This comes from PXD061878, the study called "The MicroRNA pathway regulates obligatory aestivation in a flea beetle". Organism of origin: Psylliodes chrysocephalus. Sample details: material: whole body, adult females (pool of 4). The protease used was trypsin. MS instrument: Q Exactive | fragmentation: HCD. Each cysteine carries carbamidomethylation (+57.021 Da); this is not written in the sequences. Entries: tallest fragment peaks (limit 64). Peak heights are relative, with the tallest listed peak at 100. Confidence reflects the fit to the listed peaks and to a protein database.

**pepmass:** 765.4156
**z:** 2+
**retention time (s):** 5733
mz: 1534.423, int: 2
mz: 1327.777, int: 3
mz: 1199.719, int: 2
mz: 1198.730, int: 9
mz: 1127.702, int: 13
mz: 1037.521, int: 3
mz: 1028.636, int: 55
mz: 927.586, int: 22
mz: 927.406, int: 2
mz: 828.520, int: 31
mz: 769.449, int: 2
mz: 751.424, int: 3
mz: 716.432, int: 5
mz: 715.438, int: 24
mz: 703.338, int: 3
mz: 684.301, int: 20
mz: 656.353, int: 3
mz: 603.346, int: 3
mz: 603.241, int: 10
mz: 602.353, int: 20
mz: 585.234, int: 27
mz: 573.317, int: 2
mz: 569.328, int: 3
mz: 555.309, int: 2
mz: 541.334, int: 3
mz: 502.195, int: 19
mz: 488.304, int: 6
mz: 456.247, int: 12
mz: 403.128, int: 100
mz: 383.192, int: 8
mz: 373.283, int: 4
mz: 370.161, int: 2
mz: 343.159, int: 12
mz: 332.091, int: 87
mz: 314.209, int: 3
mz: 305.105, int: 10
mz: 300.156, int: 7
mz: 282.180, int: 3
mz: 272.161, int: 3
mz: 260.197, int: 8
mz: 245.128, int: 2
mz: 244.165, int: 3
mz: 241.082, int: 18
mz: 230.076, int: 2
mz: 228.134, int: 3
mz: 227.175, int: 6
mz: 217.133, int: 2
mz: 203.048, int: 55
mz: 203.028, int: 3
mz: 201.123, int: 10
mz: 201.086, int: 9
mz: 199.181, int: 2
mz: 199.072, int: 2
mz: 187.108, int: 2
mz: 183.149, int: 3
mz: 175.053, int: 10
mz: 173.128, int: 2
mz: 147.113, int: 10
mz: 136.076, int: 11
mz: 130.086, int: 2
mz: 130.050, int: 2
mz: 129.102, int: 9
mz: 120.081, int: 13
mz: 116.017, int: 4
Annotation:
y(1)-H2O+ 129.102
y(1)-NH3+ 130.086
y(1)+ 147.113
internal-VT-CO 173.128
a(1)+ 175.053
internal-IL-CO 199.181
internal-EA 201.086
internal-VT 201.123
b(1)+ 203.048
internal-IL 227.175
internal-LN 228.134
internal-ND 230.076
y(2)+ 260.197
internal-AVT 272.161
internal-EAV 300.156
internal-TVI 314.209
b(2)+ 332.091
internal-LND 343.159
y(3)+ 373.283
b(3)+ 403.128
internal-ILND 456.247
y(4)+ 488.304
b(4)+ 502.195
b(5)-H2O+ 585.234
y(5)+ 602.353
b(5)+ 603.241
b(6)-H2O+ 684.301
y(6)+ 715.438
y(7)+ 828.520
y(8)+ 927.586
y(9)+ 1028.636
y(10)+ 1127.702
y(11)+ 1198.730
y(12)+ 1327.777
Match: [+42.0106]-CEAVTVILNDILK
Estimated confidence: very strong
Modified residues: acetylation on the N-terminus | Chemical formula: C67H116N16O22S | Monoisotopic mass: 1528.8171 Da | Explained intensity: 83% | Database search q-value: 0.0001 | Species: Psylliodes chrysocephalus | Stretches of unproven order: none